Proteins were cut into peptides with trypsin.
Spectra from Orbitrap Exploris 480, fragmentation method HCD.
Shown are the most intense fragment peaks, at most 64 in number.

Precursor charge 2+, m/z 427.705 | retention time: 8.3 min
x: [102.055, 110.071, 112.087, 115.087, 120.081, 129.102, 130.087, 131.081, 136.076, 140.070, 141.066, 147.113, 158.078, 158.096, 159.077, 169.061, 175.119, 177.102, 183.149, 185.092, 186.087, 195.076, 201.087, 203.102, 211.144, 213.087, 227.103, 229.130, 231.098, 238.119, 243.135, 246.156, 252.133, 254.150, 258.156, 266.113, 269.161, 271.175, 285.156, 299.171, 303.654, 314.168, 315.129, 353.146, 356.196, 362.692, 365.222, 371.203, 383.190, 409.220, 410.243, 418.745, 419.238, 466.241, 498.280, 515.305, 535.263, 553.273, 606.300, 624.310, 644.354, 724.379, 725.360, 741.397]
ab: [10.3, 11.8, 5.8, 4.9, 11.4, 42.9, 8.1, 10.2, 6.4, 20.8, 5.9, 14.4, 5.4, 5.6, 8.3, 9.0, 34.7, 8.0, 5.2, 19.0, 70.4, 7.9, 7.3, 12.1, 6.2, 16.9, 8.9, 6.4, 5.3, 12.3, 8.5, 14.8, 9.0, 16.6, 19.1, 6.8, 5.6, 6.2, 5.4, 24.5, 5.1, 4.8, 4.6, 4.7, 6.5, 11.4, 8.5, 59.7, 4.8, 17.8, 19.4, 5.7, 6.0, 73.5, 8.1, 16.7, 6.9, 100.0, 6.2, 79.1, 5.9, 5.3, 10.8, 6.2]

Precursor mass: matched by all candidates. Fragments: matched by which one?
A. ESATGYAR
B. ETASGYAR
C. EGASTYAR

Choice B, ETASGYAR. Tally of matched b and y ions: 5 for A, 8 for B and 4 for C.

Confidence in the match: secure
Peaks accounted for:
  102.06 a1
  112.09 imm R-NH3
  131.08 int AS-CO
  136.08 imm Y
  141.07 int AS-H2O
  159.08 int AS
  175.12 y1
  203.10 a2
  213.09 b2-H2O
  229.13 y2-NH3
  231.10 b2
  246.16 y2
  303.65 y6-H2O^2
  409.22 y3
  466.24 y4
  535.26 y5-H2O
  553.27 y5
  606.30 y6-H2O
  624.31 y6
  725.36 y7